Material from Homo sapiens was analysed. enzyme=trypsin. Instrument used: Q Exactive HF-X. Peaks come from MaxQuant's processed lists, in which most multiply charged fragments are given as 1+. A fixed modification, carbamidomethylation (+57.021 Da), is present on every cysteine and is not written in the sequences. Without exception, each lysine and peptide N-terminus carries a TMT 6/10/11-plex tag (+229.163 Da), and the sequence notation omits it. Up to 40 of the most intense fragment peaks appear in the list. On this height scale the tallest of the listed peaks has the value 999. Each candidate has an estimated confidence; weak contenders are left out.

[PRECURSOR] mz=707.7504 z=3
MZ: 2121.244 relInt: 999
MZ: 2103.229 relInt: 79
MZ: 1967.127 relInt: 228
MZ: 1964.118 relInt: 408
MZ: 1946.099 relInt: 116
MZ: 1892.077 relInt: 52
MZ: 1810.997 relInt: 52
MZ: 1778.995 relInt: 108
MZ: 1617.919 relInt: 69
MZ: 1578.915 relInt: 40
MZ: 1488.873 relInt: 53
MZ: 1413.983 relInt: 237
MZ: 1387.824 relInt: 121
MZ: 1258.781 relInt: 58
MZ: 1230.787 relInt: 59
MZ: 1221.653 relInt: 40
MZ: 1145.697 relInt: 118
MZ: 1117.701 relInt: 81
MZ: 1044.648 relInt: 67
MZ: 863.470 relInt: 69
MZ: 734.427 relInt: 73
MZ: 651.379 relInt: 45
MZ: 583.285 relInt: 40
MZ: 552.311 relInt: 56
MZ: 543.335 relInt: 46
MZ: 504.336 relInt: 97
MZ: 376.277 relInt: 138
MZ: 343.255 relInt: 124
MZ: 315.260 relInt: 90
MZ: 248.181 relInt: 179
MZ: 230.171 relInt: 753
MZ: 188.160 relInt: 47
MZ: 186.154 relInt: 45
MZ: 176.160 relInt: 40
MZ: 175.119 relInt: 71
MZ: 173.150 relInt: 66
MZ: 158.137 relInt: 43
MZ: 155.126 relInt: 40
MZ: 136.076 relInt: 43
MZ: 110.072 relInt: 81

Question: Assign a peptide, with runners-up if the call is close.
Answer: IAEKGSTIETEQK
ID confidence: 0.99
Other candidates: none

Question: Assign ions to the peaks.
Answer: y1 376.277, y2 504.336, y4 734.427, y5 863.470, y9 1221.653, y10 1578.915, y12 1778.995, b1 343.255, b3 543.335, b6 1044.648, b7 1145.697, b8 1258.781, b9 1387.824, b10 1488.873, b11 1617.919, a1 315.260, a7 1117.701, a8 1230.787, precursor 2121.244, whole tag 230.171

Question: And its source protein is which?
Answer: Protein enabled homolog (ENAH, Q8N8S7), residues 458 to 470.

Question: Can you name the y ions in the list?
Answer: y1, y2, y4, y5, y9, y10 and y12.